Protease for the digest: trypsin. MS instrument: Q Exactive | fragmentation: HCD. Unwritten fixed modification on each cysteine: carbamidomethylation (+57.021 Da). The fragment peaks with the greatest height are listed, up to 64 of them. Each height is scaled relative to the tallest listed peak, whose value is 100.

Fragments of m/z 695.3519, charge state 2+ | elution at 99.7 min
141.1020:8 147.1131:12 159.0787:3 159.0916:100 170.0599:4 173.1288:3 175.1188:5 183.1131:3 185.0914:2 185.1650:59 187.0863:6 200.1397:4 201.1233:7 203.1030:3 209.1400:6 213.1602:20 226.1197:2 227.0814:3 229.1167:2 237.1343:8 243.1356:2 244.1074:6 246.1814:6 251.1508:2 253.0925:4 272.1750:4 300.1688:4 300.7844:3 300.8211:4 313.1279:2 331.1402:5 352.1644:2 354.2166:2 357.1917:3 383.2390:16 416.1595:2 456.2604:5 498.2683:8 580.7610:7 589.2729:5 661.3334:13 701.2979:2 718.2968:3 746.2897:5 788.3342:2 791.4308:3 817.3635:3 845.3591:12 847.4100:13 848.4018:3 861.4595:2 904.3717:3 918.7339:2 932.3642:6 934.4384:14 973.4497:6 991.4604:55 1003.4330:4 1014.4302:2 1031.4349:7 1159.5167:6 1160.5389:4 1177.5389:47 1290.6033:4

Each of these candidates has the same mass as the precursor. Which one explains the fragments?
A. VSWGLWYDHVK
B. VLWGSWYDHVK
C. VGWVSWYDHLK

Candidate B: VLWGSWYDHVK. Matching the b and y ions to the spectrum gives 7 for A, 12 for B and 2 for C.

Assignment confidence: 99%
Annotation: 147.1131 -> y1 | 246.1814 -> y2 | 383.2390 -> y3 | 498.2683 -> y4 | 661.3334 -> y5 | 847.4100 -> y6 | 934.4384 -> y7 | 991.4604 -> y8 | 1177.5389 -> y9 | 589.2729 -> y9^2 | 213.1602 -> b2 | 456.2604 -> b4 | 973.4497 -> y8-H2O | 1159.5167 -> y9-H2O | 580.7610 -> y9-NH3^2 | 185.1650 -> a2 | 209.1400 -> int. HV-CO | 237.1343 -> int. HV | 244.1074 -> int. WG | 253.0925 -> int. DH | 272.1750 -> int. LW-CO | 300.1688 -> int. LW | 313.1279 -> int. WGS-H2O | 331.1402 -> int. WGS | 352.1644 -> int. DHV | 357.1917 -> int. LWG | 416.1595 -> int. YDH | 159.0916 -> imm. W